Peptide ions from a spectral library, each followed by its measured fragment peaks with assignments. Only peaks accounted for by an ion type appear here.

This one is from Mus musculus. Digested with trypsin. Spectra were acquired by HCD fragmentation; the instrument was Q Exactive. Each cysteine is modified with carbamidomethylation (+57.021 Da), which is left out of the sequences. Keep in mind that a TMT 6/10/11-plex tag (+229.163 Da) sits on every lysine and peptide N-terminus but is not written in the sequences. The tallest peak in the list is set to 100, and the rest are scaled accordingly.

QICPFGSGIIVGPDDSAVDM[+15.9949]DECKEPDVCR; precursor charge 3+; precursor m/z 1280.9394
[112.087:5] imm R-NH3
[120.081:4] imm F
[158.093:4] y1-NH3
[175.119:29] y1
[213.087:6] internal PD
[230.170:75] tag ion
[270.109:4] internal GPD
[330.234:44] a1
[335.150:6] y2
[358.229:100] b1
[371.172:7] internal ICP
[417.191:5] y3-NH3
[434.218:100] y3
[443.319:22] a2
[471.314:39] b2
[559.288:4] internal PFGSGI
[603.347:18] a3
[631.343:62] b3
[646.299:48] y5
[646.815:4] y8 2+
[702.332:6] y9-H2O 2+
[702.834:6] y9-NH3 2+
[711.340:25] y9 2+
[847.466:5] a5
[875.466:8] b5
[932.484:8] b6
[1019.521:8] b7
[1076.543:34] b8
[1189.624:18] b9
[1302.708:6] b10
Posterior probability: 99%

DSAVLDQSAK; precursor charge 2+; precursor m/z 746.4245
[230.170:100] tag ion
[345.197:31] b1
[376.276:35] y1
[404.234:7] a2
[432.229:21] b2
[447.313:14] y2
[475.272:14] a3
[485.255:3] b3-H2O
[503.267:43] b3
[534.345:13] y3
[574.340:11] a4
[602.335:33] b4
[644.394:9] y4-H2O
[645.376:12] y4-NH3
[662.404:31] y4
[715.424:6] b5
[760.402:5] y5-NH3
[777.431:9] y5
[830.446:35] b6
[890.514:14] y6
[958.506:6] b7
[989.581:5] y7
[1147.651:4] y9
Posterior probability: 99%